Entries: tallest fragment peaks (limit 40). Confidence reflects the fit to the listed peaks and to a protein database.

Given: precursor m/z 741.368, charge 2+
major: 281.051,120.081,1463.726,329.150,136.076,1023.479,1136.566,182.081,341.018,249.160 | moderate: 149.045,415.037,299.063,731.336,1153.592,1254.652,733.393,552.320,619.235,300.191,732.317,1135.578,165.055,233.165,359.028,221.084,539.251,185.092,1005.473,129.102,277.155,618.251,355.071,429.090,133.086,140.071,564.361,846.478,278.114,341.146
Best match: QTEYNLKYLFY (prob. 90%)
Source protein: Group 10 secretory phospholipase A2 (PLA2G10, O15496) | Position in protein: 142-152 | Precursor neutral mass: 1480.721 Da
Peak assignments: imm(F) at 120.081; imm(Y) at 136.076; y1 at 182.081; internal YL-CO at 249.160; internal YL at 277.155; internal YN at 278.114; y2 at 329.150; b3-H2O at 341.146; internal KYLF at 552.320; b5-H2O at 618.251; b5-NH3 at 619.235; b6-H2O at 731.336; b6-NH3 at 732.317; y5 at 733.393; y6 at 846.478; b8-NH3 at 1023.479; b9-H2O at 1135.578; b9-NH3 at 1136.566; b9 at 1153.592

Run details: The sample was obtained from Homo sapiens. Conditions of this sample: material: primary tumor tissue (colon); clinical group: colorectal signet ring cell carcinoma; extract: HLA class I peptides (W6/32 immunoprecipitation). Keep in mind that nobody digested this sample with a protease before measuring it. Source instrument: Orbitrap Ascend.